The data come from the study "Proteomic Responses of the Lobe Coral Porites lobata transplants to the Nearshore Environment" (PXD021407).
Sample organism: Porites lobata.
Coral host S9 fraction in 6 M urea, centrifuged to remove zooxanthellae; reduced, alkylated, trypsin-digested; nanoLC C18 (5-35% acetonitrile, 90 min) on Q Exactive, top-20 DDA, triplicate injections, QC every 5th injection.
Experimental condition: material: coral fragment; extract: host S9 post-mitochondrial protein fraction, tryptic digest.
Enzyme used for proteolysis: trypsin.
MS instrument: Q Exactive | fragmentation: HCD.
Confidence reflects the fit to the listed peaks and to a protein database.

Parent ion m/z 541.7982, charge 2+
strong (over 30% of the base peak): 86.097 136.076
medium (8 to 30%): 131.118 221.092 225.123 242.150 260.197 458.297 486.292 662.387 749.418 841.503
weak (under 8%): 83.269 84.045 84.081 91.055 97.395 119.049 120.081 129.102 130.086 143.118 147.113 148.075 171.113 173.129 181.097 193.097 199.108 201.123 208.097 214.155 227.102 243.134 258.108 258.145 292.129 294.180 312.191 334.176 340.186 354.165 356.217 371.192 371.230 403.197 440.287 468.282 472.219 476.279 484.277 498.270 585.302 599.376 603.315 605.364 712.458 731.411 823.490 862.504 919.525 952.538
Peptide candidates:
* YGISGFPTIK (99%)
Mods: none; Formula: C52H79N11O14; Cleavages seen: 8 of 9; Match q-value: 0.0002; Taxon: Porites lobata; Precursor neutral mass: 1081.582 Da
Fragment annotation:
ion	m/z
imm(L/I)	86.097
imm(Y)	136.076
y7	749.418
b2	221.092
y4	458.297
y2	260.197
y6	662.387
y9	919.525
y1	147.113
a2	193.097
y1-18	129.102
y8	862.504
internal-IS	201.123
internal-PT	199.108
y1-17	130.086
imm(K-17)	84.081
internal-PT-18	181.097
y4-18	440.287
internal-GI-28	143.118
y5-18^2+	294.180
imm(F)	120.081
y5	605.364
internal-GIS	258.145
internal-PTI	312.191
b4-18	403.197
internal-IS-28	173.129
b3	334.176
y7-18	731.411
internal-SGF	292.129
internal-GI	171.113
Further peaks fit a co-eluting peptide: LQELIPELK/2 at m/z 541.83, with b2 242.150, b3 371.192, b4 484.277, y4 486.292, y5 599.376, y6 712.458, y7 841.503